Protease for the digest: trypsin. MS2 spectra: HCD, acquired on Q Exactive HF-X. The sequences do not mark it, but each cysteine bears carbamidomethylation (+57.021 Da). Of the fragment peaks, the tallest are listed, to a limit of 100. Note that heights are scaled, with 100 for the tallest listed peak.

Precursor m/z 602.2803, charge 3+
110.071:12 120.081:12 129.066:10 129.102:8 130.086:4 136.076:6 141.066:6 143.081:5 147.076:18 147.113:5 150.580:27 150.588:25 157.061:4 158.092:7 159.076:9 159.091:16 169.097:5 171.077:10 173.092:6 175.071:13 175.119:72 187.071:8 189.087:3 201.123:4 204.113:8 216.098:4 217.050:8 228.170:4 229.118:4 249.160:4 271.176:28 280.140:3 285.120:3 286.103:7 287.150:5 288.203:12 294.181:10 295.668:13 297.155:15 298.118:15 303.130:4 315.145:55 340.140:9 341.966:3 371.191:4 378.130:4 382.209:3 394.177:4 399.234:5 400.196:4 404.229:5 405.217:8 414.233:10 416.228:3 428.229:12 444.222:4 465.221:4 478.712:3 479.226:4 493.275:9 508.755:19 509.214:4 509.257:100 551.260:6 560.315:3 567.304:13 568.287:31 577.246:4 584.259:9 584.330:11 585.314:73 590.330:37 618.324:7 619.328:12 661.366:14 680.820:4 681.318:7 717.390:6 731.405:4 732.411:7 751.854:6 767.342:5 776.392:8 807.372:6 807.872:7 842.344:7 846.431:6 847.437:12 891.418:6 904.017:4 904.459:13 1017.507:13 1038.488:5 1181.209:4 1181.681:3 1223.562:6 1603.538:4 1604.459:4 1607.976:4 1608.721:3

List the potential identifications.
{"SSQAAHGQFDDAPAQFK": "near certain, 99%"}

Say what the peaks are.
immonium H 110.07, immonium F 120.08, y1-H2O 129.10, y1-NH3 130.09, a2 147.08, y1 147.11, b2-H2O 157.06, b2 175.07, int(AAH) 280.14, b3-H2O 285.12, b3-NH3 286.10, y2 294.18, y5++ 295.67, int(PAQ) 297.16, b3 303.13, int(FDD) 378.13, y3-H2O 404.23, y3-NH3 405.22, int(PAQF) 444.22, y4 493.28, y5 590.33, y6 661.37, y12++ 680.82, y14++ 751.85, b8 767.34, y7 776.39, y15-NH3++ 807.37, y15-NH3++ isotope 807.87, y8 891.42, y9 1038.49, y11 1223.56